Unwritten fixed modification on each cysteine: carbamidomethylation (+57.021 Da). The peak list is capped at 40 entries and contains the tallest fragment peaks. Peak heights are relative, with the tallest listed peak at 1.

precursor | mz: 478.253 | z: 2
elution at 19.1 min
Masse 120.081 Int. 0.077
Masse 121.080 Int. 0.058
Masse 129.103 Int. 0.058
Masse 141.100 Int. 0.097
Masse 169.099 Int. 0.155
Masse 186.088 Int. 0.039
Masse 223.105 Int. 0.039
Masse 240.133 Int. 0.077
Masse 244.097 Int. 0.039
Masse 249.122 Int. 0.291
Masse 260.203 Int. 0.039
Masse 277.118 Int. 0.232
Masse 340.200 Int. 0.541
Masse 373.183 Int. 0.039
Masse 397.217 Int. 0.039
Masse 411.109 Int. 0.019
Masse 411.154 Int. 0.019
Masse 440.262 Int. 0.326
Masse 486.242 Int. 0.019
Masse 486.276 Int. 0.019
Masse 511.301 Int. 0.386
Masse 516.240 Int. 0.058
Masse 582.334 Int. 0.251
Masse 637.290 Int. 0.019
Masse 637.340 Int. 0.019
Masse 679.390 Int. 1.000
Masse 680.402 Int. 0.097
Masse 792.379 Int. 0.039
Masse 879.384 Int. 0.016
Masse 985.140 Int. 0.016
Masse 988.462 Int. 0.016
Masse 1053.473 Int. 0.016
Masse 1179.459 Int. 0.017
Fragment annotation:
imm(F): 120.081
int(PA): 169.099
int(PAA): 240.133
a2: 249.122
b2: 277.118
y7²⁺: 340.200
y4: 440.262
y5: 511.301
b5: 516.240
y6: 582.334
y7: 679.390
Candidate: FEPAAPPAR
Posterior probability: 99%
Also possible: none
Mods: none
Intensity explained: 81%
Bonds covered: 4 of 8
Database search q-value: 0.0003
Neutral mass: 954.491 Da
Residues the ladder does not order: F1-E2, P6-R9

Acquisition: The sample is from Cicer arietinum. Proteolysis was carried out with trypsin. MS/MS acquired on TripleTOF 6600.